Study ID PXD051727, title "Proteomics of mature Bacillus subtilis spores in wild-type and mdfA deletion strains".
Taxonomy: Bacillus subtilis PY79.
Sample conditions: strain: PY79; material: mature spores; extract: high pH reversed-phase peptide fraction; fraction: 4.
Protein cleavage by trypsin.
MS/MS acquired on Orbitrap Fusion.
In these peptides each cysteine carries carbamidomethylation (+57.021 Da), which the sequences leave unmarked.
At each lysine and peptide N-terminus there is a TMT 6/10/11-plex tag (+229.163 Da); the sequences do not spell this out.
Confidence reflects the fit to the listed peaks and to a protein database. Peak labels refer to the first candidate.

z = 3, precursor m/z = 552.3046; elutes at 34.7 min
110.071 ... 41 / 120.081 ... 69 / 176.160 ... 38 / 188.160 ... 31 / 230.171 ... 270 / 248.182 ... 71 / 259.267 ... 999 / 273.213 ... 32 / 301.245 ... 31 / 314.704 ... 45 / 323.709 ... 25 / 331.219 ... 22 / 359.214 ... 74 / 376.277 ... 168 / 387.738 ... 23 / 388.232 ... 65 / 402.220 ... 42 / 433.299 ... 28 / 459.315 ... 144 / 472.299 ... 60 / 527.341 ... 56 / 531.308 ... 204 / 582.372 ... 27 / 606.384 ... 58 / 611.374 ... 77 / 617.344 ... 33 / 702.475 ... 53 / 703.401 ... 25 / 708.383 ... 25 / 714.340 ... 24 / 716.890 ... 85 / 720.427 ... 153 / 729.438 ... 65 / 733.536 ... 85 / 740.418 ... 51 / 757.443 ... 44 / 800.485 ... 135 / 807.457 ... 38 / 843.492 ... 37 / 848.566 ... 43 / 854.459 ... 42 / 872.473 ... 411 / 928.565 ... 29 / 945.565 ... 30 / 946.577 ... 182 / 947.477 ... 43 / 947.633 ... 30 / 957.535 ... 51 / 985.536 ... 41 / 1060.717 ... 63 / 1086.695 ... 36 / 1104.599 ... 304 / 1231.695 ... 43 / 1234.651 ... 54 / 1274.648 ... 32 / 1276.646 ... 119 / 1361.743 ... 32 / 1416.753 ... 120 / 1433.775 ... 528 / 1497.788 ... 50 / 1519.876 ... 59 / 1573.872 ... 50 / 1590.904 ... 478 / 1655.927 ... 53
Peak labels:
- 376.277: y1
- 359.214: b1
- 472.299: b2
- 314.704: b3²⁺
- 757.443: b4
- 985.536: b6
- 459.315: y2-CH4SO
- 606.384: y3-CH4SO
- 720.427: y4-CH4SO
- 611.374: b3-NH3
- 740.418: b4-NH3
- 854.459: b5-NH3
- 331.219: a1
- 957.535: a6
- 120.081: imm(F)
- 230.171: tag ion
Matches:
* ELRENNFM[+15.9949]K (confidence 90%)
Mods: oxidation on M8
Chemical formula: C66[13C]8H121N17[15N]2O21S
Calculated monoisotopic mass: 1653.8914 Da
Matched intensity: 21%
Bonds covered: 6 of 8
Protein match: Large ribosomal subunit protein uL14 (rplN, P12875)